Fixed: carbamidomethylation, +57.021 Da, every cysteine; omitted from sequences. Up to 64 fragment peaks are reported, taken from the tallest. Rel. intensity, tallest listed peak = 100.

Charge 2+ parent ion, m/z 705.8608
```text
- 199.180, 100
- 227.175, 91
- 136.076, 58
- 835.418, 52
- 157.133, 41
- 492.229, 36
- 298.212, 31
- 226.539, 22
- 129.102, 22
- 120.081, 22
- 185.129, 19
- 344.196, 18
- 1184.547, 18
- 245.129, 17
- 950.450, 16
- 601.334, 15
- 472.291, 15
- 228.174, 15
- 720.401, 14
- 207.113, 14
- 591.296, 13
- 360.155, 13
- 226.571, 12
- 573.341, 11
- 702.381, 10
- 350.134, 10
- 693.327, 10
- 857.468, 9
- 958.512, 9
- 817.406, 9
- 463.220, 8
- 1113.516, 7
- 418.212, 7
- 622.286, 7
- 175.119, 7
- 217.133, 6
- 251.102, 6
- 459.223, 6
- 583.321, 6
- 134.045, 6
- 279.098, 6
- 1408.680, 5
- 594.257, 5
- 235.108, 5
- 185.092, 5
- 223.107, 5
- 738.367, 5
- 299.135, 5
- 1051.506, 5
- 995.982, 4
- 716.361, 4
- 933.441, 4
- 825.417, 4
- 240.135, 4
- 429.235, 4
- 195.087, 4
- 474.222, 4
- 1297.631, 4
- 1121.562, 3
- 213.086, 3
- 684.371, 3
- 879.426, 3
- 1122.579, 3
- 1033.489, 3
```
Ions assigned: y1 +D (134.045); y4 +KET (492.229); y5 +V (591.296); y6 +F (738.367); y7 +P (835.418); y7 2+ (418.212); y8 +D (950.450); y9 +Y (1113.516); y10 +A (1184.547); y11 +L (1297.631); b2 +IL (227.175); b3 +A (298.212); y4-H2O (474.222); y7-H2O (817.406); a2 (199.180); internal LA-CO (157.133); internal DP-CO (185.092); internal LA (185.129); internal AY-CO (207.113); internal DP (213.086); internal PF-CO (217.133); internal AY (235.108); internal PF (245.129); internal YD-CO (251.102); internal YD (279.098); internal PFV (344.196); internal AYD (350.134); internal DPF (360.155); internal DPFV (459.223); internal LAYD (463.220); internal PFVK (472.291); internal PFVKE (601.334); internal PFVKET (702.381); Imm-F (120.081); Imm-Y (136.076)
Assignment: ILAYDPFVKETD (prob. 99%)
Modifications: none
Chemical formula: C66H99N13O21
Mass error: -0.6 ppm
Matched intensity: 76%
Protein: Phosphoglycerate dehydrogenase-like oxidoreductase (Ferpe_0341, H9UAD9)
Position in protein: 165-176
Neutral mass: 1409.707 Da
Termini: one end was not made by the enzyme
Stretches of unproven order: K9-T11

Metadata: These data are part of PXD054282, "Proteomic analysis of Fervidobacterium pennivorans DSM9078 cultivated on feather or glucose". Sample source (organism): Fervidobacterium pennivorans DSM 9078. Sample conditions: strain: DSM 9078; genome: CP003260. Proteolysis was carried out with trypsin. Instrument of acquisition: Orbitrap Exploris 480.